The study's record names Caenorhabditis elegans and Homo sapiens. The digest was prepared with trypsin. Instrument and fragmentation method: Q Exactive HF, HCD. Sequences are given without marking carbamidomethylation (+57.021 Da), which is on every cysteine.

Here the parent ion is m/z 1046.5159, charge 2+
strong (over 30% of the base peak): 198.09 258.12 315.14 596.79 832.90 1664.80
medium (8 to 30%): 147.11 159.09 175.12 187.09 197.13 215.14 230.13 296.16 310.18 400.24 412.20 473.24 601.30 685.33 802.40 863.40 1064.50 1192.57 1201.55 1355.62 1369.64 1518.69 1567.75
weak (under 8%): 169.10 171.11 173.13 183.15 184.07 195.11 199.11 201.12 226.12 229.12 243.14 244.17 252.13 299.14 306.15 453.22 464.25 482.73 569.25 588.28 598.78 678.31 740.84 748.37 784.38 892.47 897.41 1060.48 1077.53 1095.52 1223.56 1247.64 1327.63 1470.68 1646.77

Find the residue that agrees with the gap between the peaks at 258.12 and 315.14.
The residue matching the gap of 57.02 is glycine (G), residue mass 57.02.

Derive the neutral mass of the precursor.
2091.017 Da [(m/z − 1.00728) × 2].

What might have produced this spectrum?
AWGIPPTPAHFDTLDYYK
Estimated confidence: 99%

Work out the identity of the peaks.
147.11 is y1, 159.09 is immonium W, 169.10 is int. PA, 171.11 is int. GI, 195.11 is int. PP, 197.13 is int. TL-H2O, 199.11 is int. PT, 201.12 is int. LD-CO, 215.14 is int. TL, 229.12 is int. LD, 230.13 is a2, 258.12 is b2, 296.16 is int. PPT, 306.15 is int. PAH, 310.18 is y2, 315.14 is b3, 453.22 is int. PAHF, 464.25 is int. PPTPA, 473.24 is y3, 588.28 is y4, 685.33 is y11(2+), 784.38 is y13(2+), 802.40 is y6, 832.90 is y14(2+), 1064.50 is y8, 1201.55 is y9, 1369.64 is y11, 1470.68 is y12, 1567.75 is y13, 1646.77 is y14-H2O, 1664.80 is y14